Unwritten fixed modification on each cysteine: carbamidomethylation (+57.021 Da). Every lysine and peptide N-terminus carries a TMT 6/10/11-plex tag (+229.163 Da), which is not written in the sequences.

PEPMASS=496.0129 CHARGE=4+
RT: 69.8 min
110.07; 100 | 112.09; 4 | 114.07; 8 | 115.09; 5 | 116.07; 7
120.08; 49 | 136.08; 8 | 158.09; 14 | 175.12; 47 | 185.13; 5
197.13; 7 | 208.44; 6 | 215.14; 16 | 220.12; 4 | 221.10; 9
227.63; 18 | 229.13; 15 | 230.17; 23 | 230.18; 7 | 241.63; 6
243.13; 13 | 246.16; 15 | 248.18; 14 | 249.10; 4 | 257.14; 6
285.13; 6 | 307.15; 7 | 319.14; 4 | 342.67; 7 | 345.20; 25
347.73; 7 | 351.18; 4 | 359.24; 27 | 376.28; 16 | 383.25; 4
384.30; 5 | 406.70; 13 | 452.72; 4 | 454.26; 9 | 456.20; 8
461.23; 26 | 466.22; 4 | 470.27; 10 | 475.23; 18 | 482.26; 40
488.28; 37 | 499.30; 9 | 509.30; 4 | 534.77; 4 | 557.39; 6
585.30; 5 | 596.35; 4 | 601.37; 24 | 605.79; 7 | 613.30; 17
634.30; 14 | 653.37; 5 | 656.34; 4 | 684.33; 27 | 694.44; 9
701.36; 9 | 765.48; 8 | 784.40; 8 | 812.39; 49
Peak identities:
| m/z | ion |
|---|---|
| 175.12 | y1 +R |
| 246.16 | y2 +A |
| 359.24 | y3 +I |
| 488.28 | y4 +E |
| 601.37 | y5 +L |
| 345.20 | b1 +D |
| 482.26 | b2 +H |
| 241.63 | b2²⁺ |
| 613.30 | b3 +M |
| 307.15 | b3²⁺ |
| 684.33 | b4 +A |
| 342.67 | b4²⁺ |
| 812.39 | b5 +Q |
| 406.70 | b5²⁺ |
| 475.23 | b6²⁺ +H |
| 605.79 | b8²⁺ +FN |
| 634.30 | b9²⁺ +G |
| 158.09 | y1-NH3 |
| 229.13 | y2-NH3 |
| 470.27 | y4-H2O |
| 466.22 | b6-H2O²⁺ |
| 454.26 | a2 |
| 585.30 | a3 |
| 656.34 | a4 |
| 784.40 | a5 |
| 185.13 | int. IA |
| 215.14 | int. LE-CO |
| 243.13 | int. LE |
| 257.14 | int. HF-CO |
| 285.13 | int. HF |
| 319.14 | int. FNG |
| 456.20 | int. HFNG |
| 110.07 | imm H |
| 112.09 | imm R-NH3 |
| 120.08 | imm F |
| 230.17 | intact tag |
Matches:
1) DHMAQHFNGLLEIAR (prob. 99%)
Modified residues: only the fixed ones
Chemical formula: C84[13C]4H138N25[15N]O24S
Monoisotopic mass: 1980.0203 Da
Precursor mass error: +1.1 ppm
Explained intensity: 76%
Taxon: Homo sapiens

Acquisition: Sample from Homo sapiens. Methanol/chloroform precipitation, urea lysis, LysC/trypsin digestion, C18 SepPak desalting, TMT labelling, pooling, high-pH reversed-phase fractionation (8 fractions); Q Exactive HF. Experimental condition: run type: fraction series; material: cells; fraction: 6. Cleavage enzyme: trypsin. Setup: Q Exactive HF, HCD.